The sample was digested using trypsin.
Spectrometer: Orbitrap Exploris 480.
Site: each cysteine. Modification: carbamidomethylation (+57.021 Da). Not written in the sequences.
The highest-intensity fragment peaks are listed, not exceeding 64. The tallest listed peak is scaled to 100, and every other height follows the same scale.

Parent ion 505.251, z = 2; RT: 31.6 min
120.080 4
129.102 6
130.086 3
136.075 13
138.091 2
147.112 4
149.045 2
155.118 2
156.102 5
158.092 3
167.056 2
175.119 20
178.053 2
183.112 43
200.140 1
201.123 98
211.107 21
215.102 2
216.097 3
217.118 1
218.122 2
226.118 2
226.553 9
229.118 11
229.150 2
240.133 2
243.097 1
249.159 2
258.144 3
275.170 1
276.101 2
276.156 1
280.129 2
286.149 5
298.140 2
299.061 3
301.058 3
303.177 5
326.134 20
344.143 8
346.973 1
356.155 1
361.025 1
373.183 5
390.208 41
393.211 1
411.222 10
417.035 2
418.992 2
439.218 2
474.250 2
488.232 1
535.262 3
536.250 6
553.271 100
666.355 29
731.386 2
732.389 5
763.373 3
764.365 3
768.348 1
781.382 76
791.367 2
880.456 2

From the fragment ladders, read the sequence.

The neutral mass calculated from the precursor m/z 505.251 and charge 2+ is 1008.487 Da.

The y ladder begins at 19.018 (water plus a proton) and is read from the C-terminus:
y1 175.119: +156.101 = R
y2 303.177: +128.058 = Q
y3 390.208: +87.031 = S
y4 553.271: +163.063 = Y
y5 666.355: +113.084 = L/I
y6 781.382: +115.027 = D
y7 880.456: +99.074 = V
Taking the last y ion from MH+ leaves 129.04 = E

b ladder, read from the N-terminal end, beginning with a proton (1.007):
b2 229.118: +228.111 = a mass that would fit D + L/I, or E + V, or M + P
b3 344.143: +115.025 = D

The peptide EVDIYSQR is the match, with a theoretical mass of 1008.488 Da. Note that the steps do not separate L from I.

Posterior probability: 99%
Peak labels: Y immonium (136.075) | y1-NH3 (158.092) | y1 (175.119) | a2 (201.123) | b2-H2O (211.107) | internal-VD (215.102) | internal-SQ (216.097) | b2 (229.118) | y2-NH3 (286.149) | y2 (303.177) | b3-H2O (326.134) | b3 (344.143) | y3-NH3 (373.183) | y3 (390.208) | b4-H2O (439.218) | y4-H2O (535.262) | y4-NH3 (536.250) | y4 (553.271) | y5 (666.355) | y6-H2O (763.373) | y6 (781.382) | y7 (880.456)